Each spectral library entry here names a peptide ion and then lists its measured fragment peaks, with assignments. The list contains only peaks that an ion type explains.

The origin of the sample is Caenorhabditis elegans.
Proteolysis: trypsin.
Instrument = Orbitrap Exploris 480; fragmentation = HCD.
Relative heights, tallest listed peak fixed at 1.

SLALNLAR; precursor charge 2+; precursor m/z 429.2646
157.133 / 0.079 int. LA-CO; 173.127 / 1.000 a(2); 175.118 / 0.075 y(1); 185.127 / 0.044 int. LA; 201.122 / 0.373 b(2);
228.134 / 0.015 int. LN; 246.155 / 0.032 y(2); 254.151 / 0.012 b(3)-H2O; 272.159 / 0.107 b(3); 299.170 / 0.027 int. ALN;
359.238 / 0.047 y(3); 385.744 / 0.012 y(7)++; 456.256 / 0.029 y(4)-NH3; 473.280 / 0.242 y(4); 586.364 / 0.260 y(5);
640.372 / 0.014 y(6)-NH3; 657.401 / 0.906 y(6); 770.488 / 0.016 y(7)
Probability: 99%

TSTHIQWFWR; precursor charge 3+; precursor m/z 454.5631
120.080 / 1.000 imm. F; 159.090 / 0.615 imm. W; 161.092 / 0.394 a(2); 175.118 / 0.433 y(1); 239.113 / 0.347 int. TH;
251.149 / 0.212 int. HI; 326.144 / 0.252 int. STH; 361.197 / 0.539 y(2); 508.262 / 0.561 y(3); 536.775 / 0.524 y(7)++;
540.279 / 0.161 b(5); 630.813 / 0.212 y(9)++; 694.342 / 0.631 y(4); 822.395 / 0.766 y(5); 935.483 / 0.660 y(6)
Probability: 99%

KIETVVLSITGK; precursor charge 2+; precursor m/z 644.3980
129.102 / 1.000 y(1)-H2O; 147.112 / 0.087 y(1); 204.133 / 0.174 y(2); 242.185 / 0.104 b(2); 305.181 / 0.237 y(3);
371.230 / 0.051 b(3); 418.264 / 0.054 y(4); 505.297 / 0.148 y(5); 571.347 / 0.073 b(5); 618.379 / 0.141 y(6);
635.389 / 0.074 parent-H2O++; 635.886 / 0.185 parent-NH3++; 670.409 / 0.055 b(6); 717.446 / 0.213 y(7); 783.497 / 0.059 b(7);
816.517 / 0.106 y(8); 870.526 / 0.065 b(8); 917.563 / 0.203 y(9); 1046.604 / 0.567 y(10); 1159.686 / 0.250 y(11)
Probability: 99%